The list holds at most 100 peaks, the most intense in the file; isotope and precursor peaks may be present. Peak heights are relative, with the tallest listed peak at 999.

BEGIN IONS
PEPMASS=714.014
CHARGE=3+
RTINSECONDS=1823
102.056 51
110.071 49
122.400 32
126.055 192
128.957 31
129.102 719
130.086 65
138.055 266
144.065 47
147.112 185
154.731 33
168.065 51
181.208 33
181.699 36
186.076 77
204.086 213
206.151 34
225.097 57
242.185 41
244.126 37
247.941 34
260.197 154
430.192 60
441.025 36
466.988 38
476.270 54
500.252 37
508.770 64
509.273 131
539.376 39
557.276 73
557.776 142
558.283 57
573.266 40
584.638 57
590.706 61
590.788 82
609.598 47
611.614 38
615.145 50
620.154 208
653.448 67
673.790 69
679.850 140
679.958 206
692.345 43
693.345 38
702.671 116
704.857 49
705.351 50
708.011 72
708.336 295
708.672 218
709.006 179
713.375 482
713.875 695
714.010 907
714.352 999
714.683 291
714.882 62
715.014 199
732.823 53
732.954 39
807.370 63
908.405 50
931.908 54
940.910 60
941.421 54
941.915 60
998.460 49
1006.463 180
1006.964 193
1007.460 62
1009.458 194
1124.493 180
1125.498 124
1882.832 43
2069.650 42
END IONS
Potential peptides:
* KGEDKTTQKDTTDSESELK 99%
Mods: none | Monoisotopic mass: 2139.0179 Da | Share of listed intensity explained: 43% | Species: Homo sapiens | Residues whose order the peaks leave open: G2-D4, K5-K9, S14-E15, S16-E17
Interpreted peaks: parent³⁺ (714.010), y1-H2O (129.102), parent-NH3³⁺ (708.336), parent-NH3³⁺ iso1 (708.672), y9 (1009.458), y18²⁺ iso1 (1006.964), y1 (147.112), y18²⁺ (1006.463), y10 (1124.493), parent-NH3³⁺ iso2 (709.006), y2 (260.197), b10-NH3²⁺ (557.776), y10 iso1 (1125.498), b10-H2O²⁺ (557.276), parent-H2O³⁺ (708.011), y1-NH3 (130.086), b9²⁺ (508.770), y7 (807.370), y18²⁺ iso2 (1007.460), b17²⁺ (940.910), b4 (430.192), b17-H2O²⁺ (931.908), y4 (476.270), immonium E (102.056), y6 (692.345), y2-H2O (242.185), y6 iso1 (693.345), b9-NH3²⁺ (500.252)

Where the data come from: Organism: Homo sapiens. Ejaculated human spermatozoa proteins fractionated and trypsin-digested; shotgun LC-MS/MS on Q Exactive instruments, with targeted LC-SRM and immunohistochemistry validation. Sample details: material: ejaculated spermatozoa. The protein sample was treated with trypsin for digestion. The fragments were produced by HCD.